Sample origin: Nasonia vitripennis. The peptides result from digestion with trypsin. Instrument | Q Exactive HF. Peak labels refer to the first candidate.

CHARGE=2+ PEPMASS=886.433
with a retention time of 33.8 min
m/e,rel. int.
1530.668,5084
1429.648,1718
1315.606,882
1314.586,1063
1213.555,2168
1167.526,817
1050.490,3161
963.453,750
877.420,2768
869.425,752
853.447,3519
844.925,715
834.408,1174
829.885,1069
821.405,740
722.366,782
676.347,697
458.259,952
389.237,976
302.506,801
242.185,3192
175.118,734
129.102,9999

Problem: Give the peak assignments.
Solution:
129.102 y1-H2O
1530.668 y14
242.185 b2
1050.490 y10
877.420 p-H2O²⁺
1213.555 y11
834.408 y8
829.885 y15²⁺
1314.586 y12
389.237 y3
458.259 b4
722.366 b6
963.453 y9
676.347 y6

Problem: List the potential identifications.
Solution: LKTDTYSESASAELEK, probability 0.99

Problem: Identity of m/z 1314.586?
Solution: m/z 1314.586 is due to y12, that is, the last 12 residues (TYSESASAELEK), charge 1+.

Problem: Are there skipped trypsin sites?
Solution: No cut occurred after K2, so the count is 1.

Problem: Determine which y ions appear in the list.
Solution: y3, y6, y8, y9, y10, y11, y12, y14 and y15.

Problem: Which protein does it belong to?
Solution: Kinectin (A0A7M7LV56), residues 937 to 952; number of other genes with the same peptide: 12.